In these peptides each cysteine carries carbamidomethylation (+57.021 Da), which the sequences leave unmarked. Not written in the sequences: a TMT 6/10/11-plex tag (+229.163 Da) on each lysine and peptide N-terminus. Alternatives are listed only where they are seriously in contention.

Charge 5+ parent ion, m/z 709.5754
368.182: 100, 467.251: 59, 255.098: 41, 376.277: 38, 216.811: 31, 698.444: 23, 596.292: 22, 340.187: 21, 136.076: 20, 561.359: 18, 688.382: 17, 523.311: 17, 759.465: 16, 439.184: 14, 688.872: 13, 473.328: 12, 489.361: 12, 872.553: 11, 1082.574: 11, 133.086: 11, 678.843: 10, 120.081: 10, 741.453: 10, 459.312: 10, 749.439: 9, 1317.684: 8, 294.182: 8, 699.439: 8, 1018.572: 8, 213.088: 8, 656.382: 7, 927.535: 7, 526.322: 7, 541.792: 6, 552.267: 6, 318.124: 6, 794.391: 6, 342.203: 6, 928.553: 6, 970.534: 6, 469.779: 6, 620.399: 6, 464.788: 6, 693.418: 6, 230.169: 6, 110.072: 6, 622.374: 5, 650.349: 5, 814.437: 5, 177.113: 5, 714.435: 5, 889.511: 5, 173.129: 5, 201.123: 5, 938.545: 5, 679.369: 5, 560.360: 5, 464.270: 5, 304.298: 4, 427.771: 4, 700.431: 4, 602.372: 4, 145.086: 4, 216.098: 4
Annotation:
imm. F: 120.081
imm. Y: 136.076
intact tag: 230.169
internal PPV: 294.182
y1+: 376.277
y2-CH4SO+: 459.312
y2+: 523.311
y7++: 541.792
b3+: 561.359
y3+: 622.374
y10-CH4SO++: 656.382
y10-H2O++: 679.369
y10++: 688.382
b5-H2O+: 741.453
b5+: 759.465
b6+: 872.553
y7-CH4SO+: 1018.572
y7+: 1082.574
b10+: 1317.684
Top candidate: LFAPTLSQDDPYLSIYDPPVPDFTVM(+15.99)K
Chance of being right: 90%
Formula: C160[13C]8H253N31[15N]2O48S; Explained intensity: 30%; Bonds covered: 9 of 26; Measured neutral mass: 3542.841 Da; Residues the ladder does not order: L1-A3, P4-T5, S7-D10, P11-D17, P18-V20, P21-T24

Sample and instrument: Source species: Rattus norvegicus. The sample: material: adenohypophysis; multiplexed conditions: negative control and GnRH (gonadorelin) treated. Proteolysis: trypsin. Tandem mass spectra were obtained on Q Exactive HF by means of HCD fragmentation.